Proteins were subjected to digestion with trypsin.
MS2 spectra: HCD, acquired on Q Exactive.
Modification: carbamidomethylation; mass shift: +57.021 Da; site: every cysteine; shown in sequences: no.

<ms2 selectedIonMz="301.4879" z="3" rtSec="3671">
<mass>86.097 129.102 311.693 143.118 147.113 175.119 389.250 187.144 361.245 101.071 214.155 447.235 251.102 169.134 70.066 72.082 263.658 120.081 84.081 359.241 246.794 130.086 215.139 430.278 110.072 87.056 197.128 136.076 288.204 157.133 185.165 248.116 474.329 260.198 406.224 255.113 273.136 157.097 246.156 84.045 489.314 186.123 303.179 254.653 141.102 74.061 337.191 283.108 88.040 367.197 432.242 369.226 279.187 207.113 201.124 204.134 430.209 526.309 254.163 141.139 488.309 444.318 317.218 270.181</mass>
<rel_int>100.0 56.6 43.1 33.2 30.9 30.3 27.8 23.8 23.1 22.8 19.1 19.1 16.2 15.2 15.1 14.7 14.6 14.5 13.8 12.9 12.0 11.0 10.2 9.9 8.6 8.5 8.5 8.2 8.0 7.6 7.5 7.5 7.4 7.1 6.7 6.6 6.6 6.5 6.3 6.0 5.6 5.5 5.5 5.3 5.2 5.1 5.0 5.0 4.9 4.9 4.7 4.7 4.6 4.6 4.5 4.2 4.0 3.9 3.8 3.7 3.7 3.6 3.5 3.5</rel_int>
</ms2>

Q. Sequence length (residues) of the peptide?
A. 7 amino acid residues.

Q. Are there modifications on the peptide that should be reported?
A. No, there is none to report.

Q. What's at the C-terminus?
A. Arginine [R].

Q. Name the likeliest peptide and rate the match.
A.
  NDFHTLR (98%)

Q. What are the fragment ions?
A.
imm. T: 74.06
imm. L/I: 86.10
a1: 87.06
imm. D: 88.04
imm. H: 110.07
imm. F: 120.08
y1: 175.12
y3-18^2: 186.12
y4-18^2: 254.65
y4^2: 263.66
y2: 288.20
y5^2: 337.19
y3: 389.25
y4: 526.31

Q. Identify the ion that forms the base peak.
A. The identity of the m/z 86.097 peak is imm. L/I: the immonium ion of leucine or isoleucine.

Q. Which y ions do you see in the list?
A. y1, y2, y3, y4 and y5.

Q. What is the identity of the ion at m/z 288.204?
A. m/z 288.204 is assigned as y2, that is, the last 2 residues (LR), charge 1+.

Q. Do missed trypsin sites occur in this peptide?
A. Zero.